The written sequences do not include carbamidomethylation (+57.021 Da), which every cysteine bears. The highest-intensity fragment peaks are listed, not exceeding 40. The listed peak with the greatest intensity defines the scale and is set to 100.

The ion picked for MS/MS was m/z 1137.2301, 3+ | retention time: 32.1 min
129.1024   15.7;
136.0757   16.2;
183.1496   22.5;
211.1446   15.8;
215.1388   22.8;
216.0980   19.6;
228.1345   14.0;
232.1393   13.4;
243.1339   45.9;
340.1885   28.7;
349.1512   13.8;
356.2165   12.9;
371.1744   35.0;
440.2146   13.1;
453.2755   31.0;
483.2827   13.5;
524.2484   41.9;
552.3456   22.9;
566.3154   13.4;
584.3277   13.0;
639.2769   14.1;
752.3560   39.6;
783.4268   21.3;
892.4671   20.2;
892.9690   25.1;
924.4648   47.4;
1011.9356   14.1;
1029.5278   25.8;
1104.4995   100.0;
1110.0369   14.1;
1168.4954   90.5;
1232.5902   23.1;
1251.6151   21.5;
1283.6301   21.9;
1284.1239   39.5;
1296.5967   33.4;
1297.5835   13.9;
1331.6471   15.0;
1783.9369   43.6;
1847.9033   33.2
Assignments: 232.1393 [y2], 524.2484 [y4], 639.2769 [y5], 752.3560 [y6], 1168.4954 [y10], 1296.5967 [y11], 1847.9033 [y16], 924.4648 [y16^2], 1029.5278 [y18^2], 1283.6301 [y22^2], 243.1339 [b2], 356.2165 [b3], 1104.4995 [y10-CH4SO], 1232.5902 [y11-CH4SO], 892.4671 [y16-CH4SO^2], 1251.6151 [y22-CH4SO^2], 215.1388 [a2], 183.1496 [int(PI-CO)], 211.1446 [int(PI)], 216.0980 [int(NT)], 228.1345 [int(LN)], 340.1885 [int(PIE)], 349.1512 [int(GYQ)], 371.1744 [int(CPI)], 136.0757 [imm Y], 892.9690 [y16-CH4SO^2 isotope], 1284.1239 [y22^2 isotope]
First choice: IELNTSSVGYQCPIPIELVKPM[+15.9949]GDIDYEGR [high]
Chemical formula: C149H237N37O50S2 | Calculated mass: 3408.6581 Da | Precursor error: +3.0 ppm | Bond coverage: 11 of 29 | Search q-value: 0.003 | Measured neutral mass: 3408.668 Da | Order taken from the database: I1-E2, N4-V8, G9-C12, P13-I14, P15-V19, P21-D24, Y27-E28, G29-R30

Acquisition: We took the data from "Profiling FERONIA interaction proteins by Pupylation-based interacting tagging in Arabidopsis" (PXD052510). Derived from Arabidopsis thaliana. The digest was prepared with trypsin. Recorded with HCD fragmentation (instrument: Orbitrap Fusion Lumos).